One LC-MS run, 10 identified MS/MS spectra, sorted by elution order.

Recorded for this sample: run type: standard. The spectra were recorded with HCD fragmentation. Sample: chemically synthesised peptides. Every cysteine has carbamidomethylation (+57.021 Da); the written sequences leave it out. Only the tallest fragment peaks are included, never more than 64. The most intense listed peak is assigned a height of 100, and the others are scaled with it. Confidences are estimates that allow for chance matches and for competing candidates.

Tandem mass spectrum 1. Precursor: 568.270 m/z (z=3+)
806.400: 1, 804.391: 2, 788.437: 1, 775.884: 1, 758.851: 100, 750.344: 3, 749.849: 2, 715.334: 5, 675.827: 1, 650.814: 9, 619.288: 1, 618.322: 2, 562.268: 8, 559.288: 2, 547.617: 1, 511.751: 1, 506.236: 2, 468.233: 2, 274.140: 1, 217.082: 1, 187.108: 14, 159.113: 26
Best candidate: SVSEYSMLNSESKNK (90%)
Fragment matches:
806.400: 1 [y7], 804.391: 2 [?], 788.437: 1 [?], 775.884: 1 [?], 758.851: 100 [y13(2+)], 750.344: 3 [y13-NH3(2+)], 749.849: 2 [y13-H2O(2+)], 715.334: 5 [y12(2+)], 675.827: 1 [?], 650.814: 9 [y11(2+)], 619.288: 1 [?], 618.322: 2 [?], 562.268: 8 [prec-H2O(3+)], 559.288: 2 [?], 547.617: 1 [?], 511.751: 1 [?], 506.236: 2 [y13(3+)], 468.233: 2 [?], 274.140: 1 [b3], 217.082: 1 [int SE], 187.108: 14 [b2], 159.113: 26 [a2]

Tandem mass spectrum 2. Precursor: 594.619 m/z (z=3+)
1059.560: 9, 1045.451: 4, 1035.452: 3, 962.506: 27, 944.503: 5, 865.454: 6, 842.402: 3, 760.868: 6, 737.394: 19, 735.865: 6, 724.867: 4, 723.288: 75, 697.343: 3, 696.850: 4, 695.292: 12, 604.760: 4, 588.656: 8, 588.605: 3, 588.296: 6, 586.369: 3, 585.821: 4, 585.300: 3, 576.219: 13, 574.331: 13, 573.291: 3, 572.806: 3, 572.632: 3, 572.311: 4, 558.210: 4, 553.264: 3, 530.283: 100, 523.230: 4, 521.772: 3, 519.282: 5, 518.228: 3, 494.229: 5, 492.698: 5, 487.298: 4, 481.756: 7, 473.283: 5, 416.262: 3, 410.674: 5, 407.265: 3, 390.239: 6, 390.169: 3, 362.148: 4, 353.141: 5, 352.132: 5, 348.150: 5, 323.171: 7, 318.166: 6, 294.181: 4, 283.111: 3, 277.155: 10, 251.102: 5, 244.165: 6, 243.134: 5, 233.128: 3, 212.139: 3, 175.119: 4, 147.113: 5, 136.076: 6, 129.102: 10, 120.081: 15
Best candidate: RDGCSFPPQYSALQR (99%)
Fragment matches:
1059.560: 9 [y9], 1045.451: 4 [b9], 1035.452: 3 [?], 962.506: 27 [y8], 944.503: 5 [y8-H2O], 865.454: 6 [y7], 842.402: 3 [?], 760.868: 6 [?], 737.394: 19 [y6], 735.865: 6 [?], 724.867: 4 [?], 723.288: 75 [b6], 697.343: 3 [?], 696.850: 4 [?], 695.292: 12 [a6], 604.760: 4 [b10(2+)], 588.656: 8 [?], 588.605: 3 [?], 588.296: 6 [?], 586.369: 3 [?], 585.821: 4 [?], 585.300: 3 [?], 576.219: 13 [b5], 574.331: 13 [y5], 573.291: 3 [?], 572.806: 3 [?], 572.632: 3 [?], 572.311: 4 [?], 558.210: 4 [b5-H2O], 553.264: 3 [?], 530.283: 100 [y9(2+)], 523.230: 4 [b9(2+)], 521.772: 3 [y9-NH3(2+)], 519.282: 5 [?], 518.228: 3 [?], 494.229: 5 [?], 492.698: 5 [?], 487.298: 4 [y4], 481.756: 7 [y8(2+)], 473.283: 5 [?], 416.262: 3 [y3], 410.674: 5 [b7(2+)], 407.265: 3 [?], 390.239: 6 [?], 390.169: 3 [?], 362.148: 4 [b6(2+)], 353.141: 5 [b6-H2O(2+)], 352.132: 5 [?], 348.150: 5 [?], 323.171: 7 [int PPQ], 318.166: 6 [?], 294.181: 4 [?], 283.111: 3 [?], 277.155: 10 [?], 251.102: 5 [int YS], 244.165: 6 [?], 243.134: 5 [?], 233.128: 3 [?], 212.139: 3 [?], 175.119: 4 [y1], 147.113: 5 [?], 136.076: 6 [immonium Y], 129.102: 10 [?], 120.081: 15 [immonium F]

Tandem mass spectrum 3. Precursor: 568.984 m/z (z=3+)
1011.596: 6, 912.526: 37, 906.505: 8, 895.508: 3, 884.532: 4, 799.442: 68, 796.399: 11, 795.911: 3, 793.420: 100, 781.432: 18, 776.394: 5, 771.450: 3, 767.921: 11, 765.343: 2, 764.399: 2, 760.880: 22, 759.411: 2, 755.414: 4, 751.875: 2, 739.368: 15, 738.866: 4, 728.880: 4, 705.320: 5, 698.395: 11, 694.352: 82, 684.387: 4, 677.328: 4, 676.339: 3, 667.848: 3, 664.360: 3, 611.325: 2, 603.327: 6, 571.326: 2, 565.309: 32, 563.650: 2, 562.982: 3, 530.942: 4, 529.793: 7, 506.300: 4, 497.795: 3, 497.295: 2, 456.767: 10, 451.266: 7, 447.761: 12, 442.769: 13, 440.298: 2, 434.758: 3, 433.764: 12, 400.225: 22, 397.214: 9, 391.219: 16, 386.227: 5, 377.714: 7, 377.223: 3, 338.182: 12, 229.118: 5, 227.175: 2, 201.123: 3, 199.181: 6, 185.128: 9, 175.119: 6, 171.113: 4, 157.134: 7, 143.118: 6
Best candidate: AVIRGSNTLVENLYR (99%)
Fragment matches:
1011.596: 6 [b10], 912.526: 37 [b9], 906.505: 8 [y7], 895.508: 3 [b9-NH3], 884.532: 4 [a9], 799.442: 68 [b8], 796.399: 11 [?], 795.911: 3 [?], 793.420: 100 [y6], 781.432: 18 [b8-H2O], 776.394: 5 [y6-NH3], 771.450: 3 [a8], 767.921: 11 [y13(2+)], 765.343: 2 [?], 764.399: 2 [?], 760.880: 22 [?], 759.411: 2 [y13-NH3(2+)], 755.414: 4 [?], 751.875: 2 [?], 739.368: 15 [?], 738.866: 4 [?], 728.880: 4 [?], 705.320: 5 [?], 698.395: 11 [b7], 694.352: 82 [y5], 684.387: 4 [b13(2+)], 677.328: 4 [y5-NH3], 676.339: 3 [y5-H2O], 667.848: 3 [?], 664.360: 3 [?], 611.325: 2 [?], 603.327: 6 [?], 571.326: 2 [?], 565.309: 32 [y4], 563.650: 2 [?], 562.982: 3 [prec-H2O(3+)], 530.942: 4 [?], 529.793: 7 [?], 506.300: 4 [b10(2+)], 497.795: 3 [b10-H2O(2+) 13C], 497.295: 2 [b10-H2O(2+)], 456.767: 10 [b9(2+)], 451.266: 7 [y3], 447.761: 12 [b9-H2O(2+)], 442.769: 13 [?], 440.298: 2 [b4], 434.758: 3 [?], 433.764: 12 [?], 400.225: 22 [b8(2+)], 397.214: 9 [y6(2+)], 391.219: 16 [b8-H2O(2+)], 386.227: 5 [?], 377.714: 7 [?], 377.223: 3 [?], 338.182: 12 [y2], 229.118: 5 [int VE], 227.175: 2 [?], 201.123: 3 [int VE-CO], 199.181: 6 [?], 185.128: 9 [?], 175.119: 6 [y1], 171.113: 4 [b2], 157.134: 7 [?], 143.118: 6 [a2]

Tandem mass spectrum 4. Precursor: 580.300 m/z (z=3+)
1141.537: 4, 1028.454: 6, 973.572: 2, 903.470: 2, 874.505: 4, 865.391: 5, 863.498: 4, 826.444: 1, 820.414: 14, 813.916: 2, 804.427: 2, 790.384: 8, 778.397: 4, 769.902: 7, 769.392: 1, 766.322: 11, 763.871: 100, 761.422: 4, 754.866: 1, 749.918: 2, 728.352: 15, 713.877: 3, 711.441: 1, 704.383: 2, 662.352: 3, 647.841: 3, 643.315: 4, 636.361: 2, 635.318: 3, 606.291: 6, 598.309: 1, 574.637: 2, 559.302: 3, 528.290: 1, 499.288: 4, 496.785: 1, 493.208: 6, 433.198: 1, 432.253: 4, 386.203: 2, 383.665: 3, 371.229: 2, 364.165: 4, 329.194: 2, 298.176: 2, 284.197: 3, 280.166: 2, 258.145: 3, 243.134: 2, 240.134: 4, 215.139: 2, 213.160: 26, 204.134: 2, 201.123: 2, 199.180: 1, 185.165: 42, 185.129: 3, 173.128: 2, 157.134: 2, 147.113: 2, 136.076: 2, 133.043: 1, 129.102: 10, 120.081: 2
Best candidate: VLAGEKLYVCIECGK (99%)
Fragment matches:
1141.537: 4 [y9], 1028.454: 6 [y8], 973.572: 2 [b9], 903.470: 2 [?], 874.505: 4 [b8], 865.391: 5 [y7], 863.498: 4 [?], 826.444: 1 [?], 820.414: 14 [y14(2+)], 813.916: 2 [?], 804.427: 2 [?], 790.384: 8 [?], 778.397: 4 [?], 769.902: 7 [?], 769.392: 1 [?], 766.322: 11 [y6], 763.871: 100 [y13(2+)], 761.422: 4 [?], 754.866: 1 [y13-H2O(2+)], 749.918: 2 [?], 728.352: 15 [y12(2+)], 713.877: 3 [?], 711.441: 1 [b7], 704.383: 2 [?], 662.352: 3 [?], 647.841: 3 [?], 643.315: 4 [?], 636.361: 2 [?], 635.318: 3 [y10(2+)], 606.291: 6 [y5], 598.309: 1 [?], 574.637: 2 [?], 559.302: 3 [?], 528.290: 1 [?], 499.288: 4 [?], 496.785: 1 [?], 493.208: 6 [y4], 433.198: 1 [y7(2+)], 432.253: 4 [?], 386.203: 2 [int AGEK], 383.665: 3 [y6(2+)], 371.229: 2 [int EKL], 364.165: 4 [y3], 329.194: 2 [?], 298.176: 2 [?], 284.197: 3 [b3], 280.166: 2 [?], 258.145: 3 [int EK], 243.134: 2 [int IE], 240.134: 4 [int EK-H2O], 215.139: 2 [int IE-CO], 213.160: 26 [b2], 204.134: 2 [y2], 201.123: 2 [?], 199.180: 1 [?], 185.165: 42 [a2], 185.129: 3 [int LA], 173.128: 2 [?], 157.134: 2 [int LA-CO], 147.113: 2 [y1], 136.076: 2 [immonium Y], 133.043: 1 [immonium C(cam)], 129.102: 10 [y1-H2O], 120.081: 2 [?]

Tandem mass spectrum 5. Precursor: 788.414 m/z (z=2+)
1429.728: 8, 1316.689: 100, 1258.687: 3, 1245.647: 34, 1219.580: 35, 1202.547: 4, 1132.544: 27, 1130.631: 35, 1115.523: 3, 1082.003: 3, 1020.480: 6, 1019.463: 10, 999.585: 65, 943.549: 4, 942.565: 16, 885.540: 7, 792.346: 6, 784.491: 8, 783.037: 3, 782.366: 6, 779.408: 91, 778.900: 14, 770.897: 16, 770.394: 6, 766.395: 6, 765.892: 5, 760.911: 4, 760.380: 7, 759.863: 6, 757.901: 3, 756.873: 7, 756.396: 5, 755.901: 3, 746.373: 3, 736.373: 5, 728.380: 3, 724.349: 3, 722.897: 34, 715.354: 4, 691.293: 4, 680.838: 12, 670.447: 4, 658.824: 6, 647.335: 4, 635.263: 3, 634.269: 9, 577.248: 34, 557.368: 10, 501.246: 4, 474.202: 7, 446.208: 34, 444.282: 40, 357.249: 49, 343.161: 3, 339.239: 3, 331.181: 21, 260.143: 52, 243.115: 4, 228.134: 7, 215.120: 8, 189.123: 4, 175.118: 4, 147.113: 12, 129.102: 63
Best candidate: MKADMGGTNILSPLK (99%)
Fragment matches:
1429.728: 8 [b14], 1316.689: 100 [y13], 1258.687: 3 [?], 1245.647: 34 [y12], 1219.580: 35 [b12], 1202.547: 4 [b12-NH3], 1132.544: 27 [b11], 1130.631: 35 [y11], 1115.523: 3 [b11-NH3], 1082.003: 3 [?], 1020.480: 6 [?], 1019.463: 10 [b10], 999.585: 65 [y10], 943.549: 4 [?], 942.565: 16 [y9], 885.540: 7 [y8], 792.346: 6 [b8], 784.491: 8 [y7], 783.037: 3 [?], 782.366: 6 [?], 779.408: 91 [prec-H2O(2+)], 778.900: 14 [?], 770.897: 16 [?], 770.394: 6 [?], 766.395: 6 [?], 765.892: 5 [?], 760.911: 4 [?], 760.380: 7 [?], 759.863: 6 [?], 757.901: 3 [?], 756.873: 7 [?], 756.396: 5 [?], 755.901: 3 [?], 746.373: 3 [?], 736.373: 5 [?], 728.380: 3 [?], 724.349: 3 [?], 722.897: 34 [y14(2+)], 715.354: 4 [b14(2+)], 691.293: 4 [b7], 680.838: 12 [?], 670.447: 4 [y6], 658.824: 6 [b13(2+)], 647.335: 4 [?], 635.263: 3 [?], 634.269: 9 [b6], 577.248: 34 [b5], 557.368: 10 [y5], 501.246: 4 [?], 474.202: 7 [?], 446.208: 34 [b4], 444.282: 40 [y4], 357.249: 49 [y3], 343.161: 3 [?], 339.239: 3 [y3-H2O], 331.181: 21 [b3], 260.143: 52 [b2], 243.115: 4 [b2-NH3], 228.134: 7 [int NI], 215.120: 8 [?], 189.123: 4 [?], 175.118: 4 [?], 147.113: 12 [y1], 129.102: 63 [y1-H2O]

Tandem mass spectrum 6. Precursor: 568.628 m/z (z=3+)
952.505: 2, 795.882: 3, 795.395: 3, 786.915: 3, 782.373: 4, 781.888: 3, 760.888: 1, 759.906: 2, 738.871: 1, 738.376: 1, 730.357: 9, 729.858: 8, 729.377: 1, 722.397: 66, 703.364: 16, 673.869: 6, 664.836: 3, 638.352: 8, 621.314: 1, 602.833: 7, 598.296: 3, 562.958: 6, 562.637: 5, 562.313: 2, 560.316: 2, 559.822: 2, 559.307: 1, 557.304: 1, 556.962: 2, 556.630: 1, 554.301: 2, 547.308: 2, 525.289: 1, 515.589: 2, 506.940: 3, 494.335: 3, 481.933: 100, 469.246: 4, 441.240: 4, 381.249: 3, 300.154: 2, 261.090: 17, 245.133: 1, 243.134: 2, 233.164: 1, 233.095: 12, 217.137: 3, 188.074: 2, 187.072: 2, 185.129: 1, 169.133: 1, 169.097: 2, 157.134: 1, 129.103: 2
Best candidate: MEPAAGFLSPRPFQR (90%)
Fragment matches:
952.505: 2 [?], 795.882: 3 [?], 795.395: 3 [?], 786.915: 3 [y14(2+)], 782.373: 4 [?], 781.888: 3 [?], 760.888: 1 [?], 759.906: 2 [?], 738.871: 1 [?], 738.376: 1 [?], 730.357: 9 [?], 729.858: 8 [?], 729.377: 1 [?], 722.397: 66 [y13(2+)], 703.364: 16 [?], 673.869: 6 [y12(2+)], 664.836: 3 [?], 638.352: 8 [y11(2+)], 621.314: 1 [?], 602.833: 7 [y10(2+)], 598.296: 3 [?], 562.958: 6 [prec-NH3(3+)], 562.637: 5 [?], 562.313: 2 [?], 560.316: 2 [?], 559.822: 2 [?], 559.307: 1 [?], 557.304: 1 [?], 556.962: 2 [?], 556.630: 1 [?], 554.301: 2 [?], 547.308: 2 [?], 525.289: 1 [?], 515.589: 2 [?], 506.940: 3 [?], 494.335: 3 [?], 481.933: 100 [y13(3+)], 469.246: 4 [?], 441.240: 4 [?], 381.249: 3 [?], 300.154: 2 [?], 261.090: 17 [b2], 245.133: 1 [?], 243.134: 2 [?], 233.164: 1 [?], 233.095: 12 [a2], 217.137: 3 [?], 188.074: 2 [?], 187.072: 2 [?], 185.129: 1 [?], 169.133: 1 [?], 169.097: 2 [?], 157.134: 1 [?], 129.103: 2 [?]

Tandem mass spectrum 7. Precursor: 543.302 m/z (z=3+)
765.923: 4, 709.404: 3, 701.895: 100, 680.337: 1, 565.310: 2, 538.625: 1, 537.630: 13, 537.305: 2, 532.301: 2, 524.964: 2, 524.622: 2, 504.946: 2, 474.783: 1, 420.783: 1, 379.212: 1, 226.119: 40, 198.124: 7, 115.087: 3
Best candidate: PQPIRLSGVDSVFGR (90%)
Fragment matches:
765.923: 4 [y14(2+)], 709.404: 3 [?], 701.895: 100 [y13(2+)], 680.337: 1 [y6], 565.310: 2 [y5], 538.625: 1 [?], 537.630: 13 [prec-NH3(3+)], 537.305: 2 [prec-H2O(3+)], 532.301: 2 [b10(2+)], 524.964: 2 [?], 524.622: 2 [?], 504.946: 2 [?], 474.783: 1 [b9(2+)], 420.783: 1 [?], 379.212: 1 [y3], 226.119: 40 [b2], 198.124: 7 [a2], 115.087: 3 [?]

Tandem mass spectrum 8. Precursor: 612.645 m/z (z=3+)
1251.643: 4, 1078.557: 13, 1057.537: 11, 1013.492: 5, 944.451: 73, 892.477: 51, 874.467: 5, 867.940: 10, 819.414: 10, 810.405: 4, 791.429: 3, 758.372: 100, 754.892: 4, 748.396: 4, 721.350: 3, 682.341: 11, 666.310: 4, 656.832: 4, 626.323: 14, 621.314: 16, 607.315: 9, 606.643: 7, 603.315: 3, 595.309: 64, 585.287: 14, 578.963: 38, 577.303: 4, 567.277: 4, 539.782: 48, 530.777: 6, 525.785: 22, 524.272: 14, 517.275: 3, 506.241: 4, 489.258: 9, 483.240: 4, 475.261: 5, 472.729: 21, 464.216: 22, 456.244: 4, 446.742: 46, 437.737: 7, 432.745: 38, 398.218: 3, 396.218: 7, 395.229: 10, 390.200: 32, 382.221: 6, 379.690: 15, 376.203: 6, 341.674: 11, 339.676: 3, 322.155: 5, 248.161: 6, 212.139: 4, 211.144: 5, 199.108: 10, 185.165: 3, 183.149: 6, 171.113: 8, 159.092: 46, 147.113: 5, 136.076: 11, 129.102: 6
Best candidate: TPEKEPPLWYAEFTK (99%)
Fragment matches:
1251.643: 4 [y10], 1078.557: 13 [b9], 1057.537: 11 [y8], 1013.492: 5 [?], 944.451: 73 [y7], 892.477: 51 [b8], 874.467: 5 [b8-H2O], 867.940: 10 [y14(2+)], 819.414: 10 [y13(2+)], 810.405: 4 [y13-H2O(2+)], 791.429: 3 [?], 758.372: 100 [y6], 754.892: 4 [y12(2+)], 748.396: 4 [?], 721.350: 3 [b12(2+)], 682.341: 11 [b6], 666.310: 4 [?], 656.832: 4 [b11(2+)], 626.323: 14 [y10(2+)], 621.314: 16 [b10(2+)], 607.315: 9 [?], 606.643: 7 [prec-H2O(3+)], 603.315: 3 [?], 595.309: 64 [y5], 585.287: 14 [b5], 578.963: 38 [y14(3+)], 577.303: 4 [y5-H2O], 567.277: 4 [b5-H2O], 539.782: 48 [b9(2+)], 530.777: 6 [b9-H2O(2+)], 525.785: 22 [?], 524.272: 14 [y4], 517.275: 3 [?], 506.241: 4 [?], 489.258: 9 [?], 483.240: 4 [?], 475.261: 5 [?], 472.729: 21 [y7(2+)], 464.216: 22 [y7-NH3(2+)], 456.244: 4 [b4], 446.742: 46 [b8(2+)], 437.737: 7 [b8-H2O(2+)], 432.745: 38 [?], 398.218: 3 [?], 396.218: 7 [?], 395.229: 10 [y3], 390.200: 32 [b7(2+)], 382.221: 6 [?], 379.690: 15 [y6(2+)], 376.203: 6 [?], 341.674: 11 [b6(2+)], 339.676: 3 [?], 322.155: 5 [?], 248.161: 6 [y2], 212.139: 4 [?], 211.144: 5 [int PL], 199.108: 10 [b2], 185.165: 3 [?], 183.149: 6 [int PL-CO], 171.113: 8 [a2], 159.092: 46 [immonium W], 147.113: 5 [y1], 136.076: 11 [immonium Y], 129.102: 6 [y1-H2O]

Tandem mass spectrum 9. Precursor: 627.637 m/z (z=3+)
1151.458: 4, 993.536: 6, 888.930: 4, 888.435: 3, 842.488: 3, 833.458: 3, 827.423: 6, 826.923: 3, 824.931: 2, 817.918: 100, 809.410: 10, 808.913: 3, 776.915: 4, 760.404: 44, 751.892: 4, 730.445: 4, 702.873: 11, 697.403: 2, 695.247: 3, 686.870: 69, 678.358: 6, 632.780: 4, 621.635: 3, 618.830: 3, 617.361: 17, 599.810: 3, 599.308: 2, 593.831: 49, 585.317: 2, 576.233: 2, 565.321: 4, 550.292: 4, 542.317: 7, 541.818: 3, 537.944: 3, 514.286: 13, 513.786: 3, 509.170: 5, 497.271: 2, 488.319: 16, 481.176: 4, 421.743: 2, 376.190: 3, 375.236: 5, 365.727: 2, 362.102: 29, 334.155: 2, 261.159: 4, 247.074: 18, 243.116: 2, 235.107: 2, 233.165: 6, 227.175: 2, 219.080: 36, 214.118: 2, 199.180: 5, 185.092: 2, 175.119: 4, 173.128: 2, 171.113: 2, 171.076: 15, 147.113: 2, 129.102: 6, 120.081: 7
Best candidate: DMDFWGRENLELSLR (99%)
Fragment matches:
1151.458: 4 [b9], 993.536: 6 [?], 888.930: 4 [?], 888.435: 3 [?], 842.488: 3 [?], 833.458: 3 [?], 827.423: 6 [?], 826.923: 3 [?], 824.931: 2 [?], 817.918: 100 [y13(2+)], 809.410: 10 [y13-NH3(2+)], 808.913: 3 [y13-H2O(2+)], 776.915: 4 [?], 760.404: 44 [y12(2+)], 751.892: 4 [y12-NH3(2+)], 730.445: 4 [y6], 702.873: 11 [?], 697.403: 2 [?], 695.247: 3 [b5], 686.870: 69 [y11(2+)], 678.358: 6 [y11-NH3(2+)], 632.780: 4 [b10(2+)], 621.635: 3 [prec-H2O(3+)], 618.830: 3 [?], 617.361: 17 [y5], 599.810: 3 [?], 599.308: 2 [?], 593.831: 49 [y10(2+)], 585.317: 2 [y10-NH3(2+)], 576.233: 2 [b9(2+)], 565.321: 4 [y9(2+)], 550.292: 4 [?], 542.317: 7 [?], 541.818: 3 [?], 537.944: 3 [?], 514.286: 13 [?], 513.786: 3 [?], 509.170: 5 [b4], 497.271: 2 [?], 488.319: 16 [y4], 481.176: 4 [a4], 421.743: 2 [?], 376.190: 3 [?], 375.236: 5 [y3], 365.727: 2 [y6(2+)], 362.102: 29 [b3], 334.155: 2 [int FW], 261.159: 4 [?], 247.074: 18 [b2], 243.116: 2 [?], 235.107: 2 [?], 233.165: 6 [?], 227.175: 2 [?], 219.080: 36 [a2], 214.118: 2 [?], 199.180: 5 [?], 185.092: 2 [?], 175.119: 4 [y1], 173.128: 2 [?], 171.113: 2 [?], 171.076: 15 [?], 147.113: 2 [?], 129.102: 6 [?], 120.081: 7 [immonium F]

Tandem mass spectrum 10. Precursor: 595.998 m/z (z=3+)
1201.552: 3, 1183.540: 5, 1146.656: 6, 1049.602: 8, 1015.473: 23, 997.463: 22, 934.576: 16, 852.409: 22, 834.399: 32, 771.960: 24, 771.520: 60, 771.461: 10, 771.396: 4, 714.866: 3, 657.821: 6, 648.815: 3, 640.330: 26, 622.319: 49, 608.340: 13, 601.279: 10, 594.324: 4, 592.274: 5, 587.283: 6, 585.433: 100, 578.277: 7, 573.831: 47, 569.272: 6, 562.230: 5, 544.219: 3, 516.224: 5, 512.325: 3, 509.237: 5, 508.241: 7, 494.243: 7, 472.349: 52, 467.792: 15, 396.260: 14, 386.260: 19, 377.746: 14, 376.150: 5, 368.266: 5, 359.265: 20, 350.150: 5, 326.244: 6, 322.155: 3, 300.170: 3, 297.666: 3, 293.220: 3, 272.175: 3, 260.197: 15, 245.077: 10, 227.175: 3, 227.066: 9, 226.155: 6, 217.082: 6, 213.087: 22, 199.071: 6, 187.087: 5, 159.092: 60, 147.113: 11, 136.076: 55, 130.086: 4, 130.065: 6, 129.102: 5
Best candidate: EDPKGIPDYWLIVLK (99%)
Fragment matches:
1201.552: 3 [b10], 1183.540: 5 [b10-H2O], 1146.656: 6 [y9], 1049.602: 8 [y8], 1015.473: 23 [b9], 997.463: 22 [b9-H2O], 934.576: 16 [y7], 852.409: 22 [b8], 834.399: 32 [b8-H2O], 771.960: 24 [?], 771.520: 60 [y6], 771.461: 10 [y13(2+)], 771.396: 4 [?], 714.866: 3 [?], 657.821: 6 [b11(2+)], 648.815: 3 [b11-H2O(2+)], 640.330: 26 [b6], 622.319: 49 [b6-H2O], 608.340: 13 [int PKGIPD], 601.279: 10 [b10(2+)], 594.324: 4 [?], 592.274: 5 [b10-H2O(2+)], 587.283: 6 [?], 585.433: 100 [y5], 578.277: 7 [?], 573.831: 47 [y9(2+)], 569.272: 6 [?], 562.230: 5 [int PDYW], 544.219: 3 [?], 516.224: 5 [?], 512.325: 3 [int WLIV], 509.237: 5 [b5-H2O], 508.241: 7 [b9(2+)], 494.243: 7 [?], 472.349: 52 [y4], 467.792: 15 [y7(2+)], 396.260: 14 [int PKGI], 386.260: 19 [y6(2+)], 377.746: 14 [y6-NH3(2+)], 376.150: 5 [int PDY], 368.266: 5 [?], 359.265: 20 [y3], 350.150: 5 [int YW], 326.244: 6 [int LIV], 322.155: 3 [int YW-CO], 300.170: 3 [int WL], 297.666: 3 [?], 293.220: 3 [y5(2+)], 272.175: 3 [int WL-CO], 260.197: 15 [y2], 245.077: 10 [b2], 227.175: 3 [int LI], 227.066: 9 [b2-H2O], 226.155: 6 [int PK], 217.082: 6 [a2], 213.087: 22 [int DP], 199.071: 6 [?], 187.087: 5 [?], 159.092: 60 [immonium W], 147.113: 11 [y1], 136.076: 55 [immonium Y], 130.086: 4 [y1-NH3], 130.065: 6 [?], 129.102: 5 [y1-H2O]